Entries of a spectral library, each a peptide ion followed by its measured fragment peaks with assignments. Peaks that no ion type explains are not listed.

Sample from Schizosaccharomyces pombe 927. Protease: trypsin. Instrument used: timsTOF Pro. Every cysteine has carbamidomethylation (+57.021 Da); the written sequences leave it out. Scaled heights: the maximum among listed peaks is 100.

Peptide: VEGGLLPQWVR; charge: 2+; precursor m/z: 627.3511
286.14 : 7 b3
343.16 : 5 b4
357.18 : 3 int(EGGL)
412.20 : 2 int(PQW)
428.25 : 8 a5
443.24 : 2 y3-NH3
456.24 : 3 b5
460.26 : 1 y3
588.33 : 8 y4
668.35 : 6 y5-NH3
685.38 : 100 y5
798.46 : 31 y6
911.55 : 3 y7
968.56 : 4 y8
1025.59 : 33 y9
1154.63 : 2 y10
ID confidence: 99%